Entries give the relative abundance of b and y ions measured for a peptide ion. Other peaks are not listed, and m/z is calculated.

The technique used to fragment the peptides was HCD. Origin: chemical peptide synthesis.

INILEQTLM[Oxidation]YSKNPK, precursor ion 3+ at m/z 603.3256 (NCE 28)
147.113 2 y1
228.134 87 b2
244.166 15 y2
341.218 22 b3
358.208 7 y3
442.221 1 y7++
486.303 2 y4
498.763 1 y8++
549.287 7 y9++
573.336 6 y5
613.316 23 y10++
677.837 72 y11++
734.379 99 y12++
736.399 9 y6
790.921 100 y13++
812.451 1 b7
847.943 76 y14++
883.434 10 y7
996.518 6 y8
1097.566 9 y9
1225.625 5 y10
1354.667 3 y11

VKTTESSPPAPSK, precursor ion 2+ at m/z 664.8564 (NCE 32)
147.113 6 y1
228.171 46 b2
234.145 6 y2
329.218 13 b3
331.198 58 y3
402.235 4 y4
430.266 3 b4
450.227 3 y9++
499.287 9 y5
551.275 1 y11++
559.309 4 b5
596.340 66 y6
615.322 34 y12++
646.341 3 b6
683.372 15 y7
733.373 8 b7
770.404 28 y8
830.425 1 b8
899.447 21 y9
998.515 17 b10
1000.495 37 y10
1101.542 100 y11
1182.600 1 b12

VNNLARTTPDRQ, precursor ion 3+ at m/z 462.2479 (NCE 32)
147.076 1 y1
214.119 9 b2
258.132 3 y4++
303.178 10 y2
328.162 3 b3
418.204 2 y3
437.230 2 y7++
472.749 17 y8++
515.257 20 y4
529.291 14 y9++
586.313 60 y10++
616.305 2 y5
643.334 100 y11++
717.353 4 y6

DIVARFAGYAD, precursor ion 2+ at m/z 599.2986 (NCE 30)
134.045 40 y1
205.082 84 y2
229.118 57 b2
328.187 12 b3
368.145 4 y3
387.219 2 b7++
415.730 4 b8++
425.167 3 y4
497.261 4 b9++
555.325 12 b5
702.393 5 b6
773.430 32 b7
799.373 14 y7
830.452 79 b8
870.410 55 y8
969.479 83 y9
993.515 100 b9
1064.552 12 b10

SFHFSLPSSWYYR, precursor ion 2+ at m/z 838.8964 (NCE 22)
372.167 30 b3
519.235 30 b4
606.267 10 b5
719.351 50 b6
721.846 80 y11++
958.442 100 y7
1071.526 20 y8
1158.558 40 y9
1305.626 20 y10

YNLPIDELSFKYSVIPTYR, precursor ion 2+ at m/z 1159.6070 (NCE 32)
175.119 10 y1
278.114 84 b2
338.182 3 y2
391.198 15 b3
488.250 6 b4
536.283 100 y4
601.334 1 b5
649.367 23 y5
716.361 4 b6
737.409 1 y12++
748.435 8 y6
801.930 5 y13++
835.467 24 y7
845.404 8 b7
859.443 5 y14++
958.488 4 b8
964.512 72 y16++
998.531 38 y8
1021.054 15 y17++
1045.520 3 b9
1126.625 23 y9
1273.694 14 y10
1360.726 24 y11
1473.810 10 y12
1602.853 5 y13
1717.880 4 y14
1928.016 3 y16

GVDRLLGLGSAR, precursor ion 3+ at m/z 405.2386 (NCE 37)
157.097 6 b2
167.098 2 y3++
175.119 36 y1
246.156 11 y2
333.188 11 y3
390.210 100 y4
428.225 50 b4
471.796 17 y9++
503.294 13 y5
520.298 5 b11++
529.309 27 y10++
541.309 18 b5
560.315 55 y6
654.393 7 b6
673.399 12 y7
711.415 38 b7
786.483 7 y8

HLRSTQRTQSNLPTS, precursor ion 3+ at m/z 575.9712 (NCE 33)
106.050 6 y1
207.098 4 y2
304.150 24 y3
598.318 3 b10++
655.340 75 b11++
711.882 100 b12++
810.932 7 b14++

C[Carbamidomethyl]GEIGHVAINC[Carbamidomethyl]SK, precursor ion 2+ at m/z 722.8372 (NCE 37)
147.113 16 y1
218.059 46 b2
234.145 24 y2
327.637 2 b6++
347.102 100 b3
394.175 29 y3
412.690 5 b8++
464.737 7 y8++
493.248 3 y9++
508.218 41 y4
517.208 3 b5
549.790 2 y10++
621.302 21 y5
642.822 2 y12++
654.266 30 b6
692.340 50 y6
753.335 20 b7
791.408 28 y7
824.372 22 b8
928.467 10 y8
937.456 11 b9
985.488 24 y9
1051.499 5 b10
1098.572 6 y10